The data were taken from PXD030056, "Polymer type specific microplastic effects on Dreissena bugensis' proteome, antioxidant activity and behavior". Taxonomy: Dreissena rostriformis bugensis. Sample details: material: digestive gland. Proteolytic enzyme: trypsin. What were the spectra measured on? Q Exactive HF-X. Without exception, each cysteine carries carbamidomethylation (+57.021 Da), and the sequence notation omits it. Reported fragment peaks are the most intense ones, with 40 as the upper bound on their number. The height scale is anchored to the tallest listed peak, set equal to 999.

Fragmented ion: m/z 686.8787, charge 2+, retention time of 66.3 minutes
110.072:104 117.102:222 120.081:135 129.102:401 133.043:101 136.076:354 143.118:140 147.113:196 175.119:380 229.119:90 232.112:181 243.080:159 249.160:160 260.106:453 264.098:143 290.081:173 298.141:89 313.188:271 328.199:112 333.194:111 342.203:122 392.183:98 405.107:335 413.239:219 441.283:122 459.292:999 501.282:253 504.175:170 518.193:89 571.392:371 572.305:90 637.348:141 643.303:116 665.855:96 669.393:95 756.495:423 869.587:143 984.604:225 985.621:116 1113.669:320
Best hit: VCEDIAILPSKK
How sure: high, 99%
Modified residues: only the fixed ones
Molecular formula: C60H105N15O19S
Monoisotopic mass: 1371.7432 Da
Error: -0.2 ppm
Share of listed intensity explained: 56%
Neutral mass: 1371.743 Da
Peak identities: y1-H2O = 129.102, Imm-C(cam) = 133.043, y1 = 147.113, a2 = 232.112, b2 = 260.106, PSK internal = 313.188, CED internal = 405.107, DIAI internal = 413.239, y4-H2O = 441.283, y4 = 459.292, b4 = 504.175, CEDI internal = 518.193, y11 2+ = 637.348, y7 = 756.495, y8 = 869.587, y9 = 984.604, y10 = 1113.669